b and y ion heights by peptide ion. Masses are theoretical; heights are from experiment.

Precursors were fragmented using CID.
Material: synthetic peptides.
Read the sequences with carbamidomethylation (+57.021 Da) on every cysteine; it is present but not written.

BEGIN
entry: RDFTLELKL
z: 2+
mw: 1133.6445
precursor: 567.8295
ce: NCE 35
# 质荷比,相对强度,归属
260.1969,14,y2
272.1353,2,b2
373.2809,23,y3
381.6927,1,b6++
502.3235,7,y4
520.2514,3,b4
615.4076,1,y5
633.3355,12,b5
762.3781,83,b6
863.5237,2,y7
875.4622,100,b7
1003.5571,5,b8
END

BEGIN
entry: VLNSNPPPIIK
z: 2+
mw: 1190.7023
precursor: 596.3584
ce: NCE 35
# 质荷比,相对强度,归属
213.1598,2,b2
260.1969,4,y2
327.2027,3,b3
414.2347,4,b4
470.3337,1,y4
490.2822,7,y9++
528.2776,35,b5
546.8242,2,y10++
567.3865,6,y5
625.3304,1,b6
664.4392,100,y6
778.4822,10,y7
865.5142,5,y8
932.5200,3,b9
979.5571,6,y9
1045.6040,2,b10
END

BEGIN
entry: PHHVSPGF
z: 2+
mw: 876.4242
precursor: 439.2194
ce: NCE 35
# 质荷比,相对强度,归属
166.0863,5,y1
223.1077,3,y2
235.1190,8,b2
320.1605,100,y3
328.1692,6,b6++
356.6799,18,b7++
372.1779,10,b3
407.1925,44,y4
471.2463,33,b4
506.2609,2,y5
558.2783,66,b5
643.3198,3,y6
712.3525,7,b7
END

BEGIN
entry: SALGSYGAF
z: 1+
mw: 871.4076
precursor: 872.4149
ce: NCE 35
# 质荷比,相对强度,归属
272.1605,2,b3
329.1819,5,b4
457.2082,11,y4
544.2402,8,y5
579.2773,32,b6
601.2617,38,y6
636.2988,32,b7
707.3359,100,b8
714.3457,52,y7
785.3828,10,y8
END

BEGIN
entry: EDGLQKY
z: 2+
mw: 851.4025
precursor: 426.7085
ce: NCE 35
# 质荷比,相对强度,归属
182.0812,60,y1
245.0768,4,b2
276.1630,1,y4++
304.6738,5,y5++
310.1761,100,y2
415.1823,6,b4
438.2347,89,y3
543.2409,5,b5
551.3188,5,y4
608.3402,16,y5
671.3359,20,b6
723.3672,1,y6
END

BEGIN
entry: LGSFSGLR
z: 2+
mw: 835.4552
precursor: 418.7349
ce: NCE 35
# 质荷比,相对强度,归属
171.1128,38,b2
175.1190,7,y1
258.1448,24,b3
288.2030,5,y2
333.6821,19,y6++
345.2245,43,y3
362.1928,5,y7++
405.2133,12,b4
432.2565,81,y4
492.2453,19,b5
579.3250,40,y5
662.3508,2,b7
666.3569,100,y6
723.3784,55,y7
END

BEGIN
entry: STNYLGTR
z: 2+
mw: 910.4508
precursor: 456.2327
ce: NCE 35
# 质荷比,相对强度,归属
175.1190,11,y1
189.0870,29,b2
276.1666,11,y2
303.1299,14,b3
305.1714,1,y5++
333.1881,90,y3
362.1928,20,y6++
412.7167,10,y7++
446.2722,89,y4
466.1932,28,b4
579.2773,31,b5
609.3355,45,y5
636.2988,4,b6
723.3784,100,y6
737.3464,3,b7
END

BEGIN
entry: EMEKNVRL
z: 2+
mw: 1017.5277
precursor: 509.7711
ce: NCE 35
# 质荷比,相对强度,归属
288.2030,2,y2
315.2083,2,y5++
379.7296,2,y6++
387.2714,2,y3
444.2238,11,b7++
445.2498,4,y7++
501.3144,100,y4
629.4093,3,y5
758.4519,3,y6
END

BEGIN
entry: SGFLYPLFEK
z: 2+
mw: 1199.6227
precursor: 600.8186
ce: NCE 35
# 质荷比,相对强度,归属
276.1554,2,y2
292.1292,32,b3
405.2133,25,b4
423.2238,3,y3
528.7919,18,y8++
536.3079,1,y4
568.2766,35,b5
633.3607,67,y5
778.4134,4,b7
796.4240,100,y6
909.5081,39,y7
925.4818,4,b8
1054.5244,3,b9
1056.5764,2,y8
END

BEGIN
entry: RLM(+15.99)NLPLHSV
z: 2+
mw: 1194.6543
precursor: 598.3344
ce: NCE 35
# 质荷比,相对强度,归属
205.1183,2,y2
322.6811,2,b5++
342.1772,15,y3
371.2074,3,b6++
417.2278,2,b3
455.2613,1,y4
496.2789,100,b8++
531.2708,22,b4
539.7949,86,b9++
552.3140,18,y5
644.3549,26,b5
665.3981,2,y6
741.4076,1,b6
854.4917,65,b7
991.5506,3,b8
END